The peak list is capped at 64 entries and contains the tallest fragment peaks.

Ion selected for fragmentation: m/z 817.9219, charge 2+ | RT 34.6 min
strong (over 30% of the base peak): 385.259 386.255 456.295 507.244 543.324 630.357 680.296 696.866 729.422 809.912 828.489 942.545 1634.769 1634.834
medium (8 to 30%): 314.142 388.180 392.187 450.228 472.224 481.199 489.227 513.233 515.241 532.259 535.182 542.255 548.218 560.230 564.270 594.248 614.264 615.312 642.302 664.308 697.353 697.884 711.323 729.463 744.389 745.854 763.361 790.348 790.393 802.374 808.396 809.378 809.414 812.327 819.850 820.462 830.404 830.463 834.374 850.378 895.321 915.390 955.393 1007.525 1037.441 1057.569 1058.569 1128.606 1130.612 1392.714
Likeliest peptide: EIYTADNVVSSAPIR 0.99
PTMs: none
Calculated monoisotopic mass: 1633.8312 Da
Precursor error: -1.2 ppm
Matched intensity: 43%
Bond coverage: 10 of 14
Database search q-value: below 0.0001
From protein: Protoporphyrinogen oxidase (CCNA_01157, A0A0H3C6L7)
Protein positions: 266-280
Precursor neutral mass: 1633.829 Da
Order not fixed by the main ion series: E1-I2, Y3-T4, P13-R15
Ion assignments:
- 456.295: y4
- 630.357: y6
- 1634.834: precursor
- 828.489: y8
- 543.324: y5
- 729.422: y7
- 507.244: b4
- 385.259: y3
- 942.545: y9
- 696.866: y13++
- 1392.714: y13
- 489.227: b4-H2O
- 388.180: b3-H2O
- 1128.606: y11
- 809.414: precursor-NH3++
- 1057.569: y10
- 744.389: y14-H2O++

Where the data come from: Sample organism: Caulobacter vibrioides NA1000. Recorded for this sample: strain: NA1000; material: whole cells. Cleaved with trypsin. Acquisition instrument: timsTOF Pro.